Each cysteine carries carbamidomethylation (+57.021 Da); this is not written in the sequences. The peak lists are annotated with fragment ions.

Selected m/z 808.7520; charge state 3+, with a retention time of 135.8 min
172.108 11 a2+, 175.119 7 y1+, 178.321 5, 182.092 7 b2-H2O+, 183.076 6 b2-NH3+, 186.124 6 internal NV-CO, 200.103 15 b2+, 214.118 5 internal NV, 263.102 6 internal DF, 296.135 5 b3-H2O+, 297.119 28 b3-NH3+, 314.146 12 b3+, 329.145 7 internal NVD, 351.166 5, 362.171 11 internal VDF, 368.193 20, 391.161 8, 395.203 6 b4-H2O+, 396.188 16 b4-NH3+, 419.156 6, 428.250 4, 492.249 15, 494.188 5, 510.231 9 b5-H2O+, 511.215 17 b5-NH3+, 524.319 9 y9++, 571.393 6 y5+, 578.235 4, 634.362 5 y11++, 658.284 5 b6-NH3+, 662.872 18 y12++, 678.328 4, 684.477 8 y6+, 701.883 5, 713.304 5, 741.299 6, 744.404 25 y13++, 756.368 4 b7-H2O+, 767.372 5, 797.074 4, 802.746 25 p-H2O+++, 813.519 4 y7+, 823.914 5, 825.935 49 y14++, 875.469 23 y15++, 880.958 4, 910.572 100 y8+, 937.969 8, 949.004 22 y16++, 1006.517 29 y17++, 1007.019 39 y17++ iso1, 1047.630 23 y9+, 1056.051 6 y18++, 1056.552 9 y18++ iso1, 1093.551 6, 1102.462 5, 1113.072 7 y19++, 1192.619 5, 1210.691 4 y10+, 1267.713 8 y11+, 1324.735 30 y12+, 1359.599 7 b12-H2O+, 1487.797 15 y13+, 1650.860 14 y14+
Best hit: QANVDFVYYGGYHPELGLILR
P(correct): 75%
Alternative assignments: QANVDFVYYGGYHPELGLLLR 25%
The sequence fits with Ile and with Leu.

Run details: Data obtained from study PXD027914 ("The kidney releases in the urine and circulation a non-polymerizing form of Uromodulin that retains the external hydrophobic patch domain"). The sample: organism: Homo sapiens; method: Orbitrap Fusion Lumos, trypsin digest, EThcD. Peptides were produced with trypsin as the protease. Fragmented by HCD.